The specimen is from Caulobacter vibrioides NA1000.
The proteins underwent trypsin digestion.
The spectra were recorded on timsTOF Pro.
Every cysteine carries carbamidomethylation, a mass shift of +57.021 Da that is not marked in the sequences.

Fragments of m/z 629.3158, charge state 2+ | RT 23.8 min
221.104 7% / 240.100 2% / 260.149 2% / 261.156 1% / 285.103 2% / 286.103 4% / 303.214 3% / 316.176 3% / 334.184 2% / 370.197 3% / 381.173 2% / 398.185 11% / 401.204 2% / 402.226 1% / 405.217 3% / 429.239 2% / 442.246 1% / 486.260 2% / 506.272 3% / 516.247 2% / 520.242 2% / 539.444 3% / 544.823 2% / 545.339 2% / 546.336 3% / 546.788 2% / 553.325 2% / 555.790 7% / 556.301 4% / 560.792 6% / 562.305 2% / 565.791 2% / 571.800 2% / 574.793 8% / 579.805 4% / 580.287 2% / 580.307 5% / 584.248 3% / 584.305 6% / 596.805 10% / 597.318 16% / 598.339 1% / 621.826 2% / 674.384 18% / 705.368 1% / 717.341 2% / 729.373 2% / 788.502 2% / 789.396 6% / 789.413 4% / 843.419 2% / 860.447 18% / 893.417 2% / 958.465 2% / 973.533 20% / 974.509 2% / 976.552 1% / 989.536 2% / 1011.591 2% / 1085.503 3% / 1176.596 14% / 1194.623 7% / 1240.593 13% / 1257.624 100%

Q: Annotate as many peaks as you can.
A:
221.104  b2-CH4SO
285.103  b2
303.214  y2
370.197  a3
398.185  b3
545.339  y4
546.788  y9-H2O^2
555.790  y9^2
584.248  b5
597.318  precursor-CH4SO^2
674.384  y5
789.413  y6
843.419  y7-NH3
860.447  y7
973.533  y8
1257.624  precursor

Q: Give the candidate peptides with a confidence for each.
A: M[Oxidation]HLADELEKR (confidence 99%)

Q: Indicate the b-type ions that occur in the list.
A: b2, b3 and b5.

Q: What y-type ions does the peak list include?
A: y2, y4, y5, y6, y7, y8 and y9.